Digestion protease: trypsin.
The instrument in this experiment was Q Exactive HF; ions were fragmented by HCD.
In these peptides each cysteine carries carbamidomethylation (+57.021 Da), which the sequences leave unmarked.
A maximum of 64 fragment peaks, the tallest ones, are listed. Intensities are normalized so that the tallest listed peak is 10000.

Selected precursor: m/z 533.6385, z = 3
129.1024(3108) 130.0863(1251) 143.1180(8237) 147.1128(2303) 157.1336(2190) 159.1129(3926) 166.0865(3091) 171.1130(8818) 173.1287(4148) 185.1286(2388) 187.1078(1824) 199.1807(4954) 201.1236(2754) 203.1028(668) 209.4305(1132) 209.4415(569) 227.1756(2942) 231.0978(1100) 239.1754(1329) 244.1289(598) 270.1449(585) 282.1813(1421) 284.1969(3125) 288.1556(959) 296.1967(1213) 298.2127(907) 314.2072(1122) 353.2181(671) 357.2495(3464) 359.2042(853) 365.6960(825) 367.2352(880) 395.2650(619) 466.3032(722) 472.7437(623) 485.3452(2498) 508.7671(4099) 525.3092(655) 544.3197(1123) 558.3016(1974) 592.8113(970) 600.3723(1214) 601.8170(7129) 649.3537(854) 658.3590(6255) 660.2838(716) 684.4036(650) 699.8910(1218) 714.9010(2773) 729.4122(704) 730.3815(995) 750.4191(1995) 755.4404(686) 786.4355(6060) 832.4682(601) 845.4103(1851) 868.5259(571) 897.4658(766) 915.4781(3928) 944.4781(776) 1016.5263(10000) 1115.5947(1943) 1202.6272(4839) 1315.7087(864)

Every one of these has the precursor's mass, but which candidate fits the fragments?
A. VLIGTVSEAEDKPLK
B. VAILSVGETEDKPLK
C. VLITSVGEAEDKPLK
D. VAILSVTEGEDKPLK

D, i.e. VAILSVTEGEDKPLK.

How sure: 0.99
Ions assigned: 147.1128 [y1+], 357.2495 [y3+], 485.3452 [y4+], 600.3723 [y5+], 729.4122 [y6+], 786.4355 [y7+], 915.4781 [y8+], 1016.5263 [y9+], 508.7671 [y9++], 1115.5947 [y10+], 558.3016 [y10++], 1202.6272 [y11+], 601.8170 [y11++], 1315.7087 [y12+], 658.3590 [y12++], 714.9010 [y13++], 750.4191 [y14++], 171.1130 [b2+], 284.1969 [b3+], 129.1024 [y1-H2O+], 130.0863 [y1-NH3+], 897.4658 [y8-H2O+], 592.8113 [y11-H2O++], 649.3537 [y12-H2O++], 466.3032 [b5-H2O+], 143.1180 [a2+], 157.1336 [AI-CO internal], 159.1129 [SV-CO internal], 173.1287 [LS-CO internal], 185.1286 [AI internal], 187.1078 [SV internal], 199.1807 [IL-CO internal], 201.1236 [LS internal], 203.1028 [TE-CO internal], 227.1756 [IL internal], 231.0978 [TE internal], 244.1289 [DK internal], 270.1449 [SVT-H2O internal], 288.1556 [SVT internal], 296.1967 [ILS-H2O internal], 298.2127 [AIL internal], 314.2072 [ILS internal]